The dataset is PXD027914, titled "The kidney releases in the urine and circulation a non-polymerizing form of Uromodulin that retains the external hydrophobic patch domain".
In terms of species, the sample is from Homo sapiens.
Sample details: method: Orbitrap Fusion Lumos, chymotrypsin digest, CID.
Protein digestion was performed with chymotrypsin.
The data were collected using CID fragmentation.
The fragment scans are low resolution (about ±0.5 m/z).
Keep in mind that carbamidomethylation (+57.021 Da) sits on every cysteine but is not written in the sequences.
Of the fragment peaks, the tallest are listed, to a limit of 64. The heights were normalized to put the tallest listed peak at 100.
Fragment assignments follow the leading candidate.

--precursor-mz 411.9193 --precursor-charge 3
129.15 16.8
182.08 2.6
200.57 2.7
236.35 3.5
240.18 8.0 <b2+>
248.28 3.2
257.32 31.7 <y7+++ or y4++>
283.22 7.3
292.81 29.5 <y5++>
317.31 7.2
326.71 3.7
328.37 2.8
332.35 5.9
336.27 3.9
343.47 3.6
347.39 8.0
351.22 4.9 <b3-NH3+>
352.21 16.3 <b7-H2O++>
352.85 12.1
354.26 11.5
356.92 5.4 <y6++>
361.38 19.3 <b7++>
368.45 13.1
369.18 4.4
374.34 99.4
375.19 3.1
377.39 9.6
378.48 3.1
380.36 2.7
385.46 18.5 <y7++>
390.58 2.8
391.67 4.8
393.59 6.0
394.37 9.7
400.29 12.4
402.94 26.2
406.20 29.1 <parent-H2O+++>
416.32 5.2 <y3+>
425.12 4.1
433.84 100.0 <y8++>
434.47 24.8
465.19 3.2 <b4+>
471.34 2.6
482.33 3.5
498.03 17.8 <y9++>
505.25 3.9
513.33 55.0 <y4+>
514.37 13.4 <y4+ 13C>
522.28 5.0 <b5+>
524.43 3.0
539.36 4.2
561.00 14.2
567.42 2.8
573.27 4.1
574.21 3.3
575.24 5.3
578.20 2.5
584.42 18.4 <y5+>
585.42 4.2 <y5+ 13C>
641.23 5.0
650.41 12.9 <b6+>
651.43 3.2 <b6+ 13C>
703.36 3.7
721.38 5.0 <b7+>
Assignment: (pyro)-QQKPGKAPKRL
Confidence in the match: 0.99
PTMs: cyclisation to pyroglutamate on the N-terminus
Species: Homo sapiens
Measured neutral mass: 1232.736 Da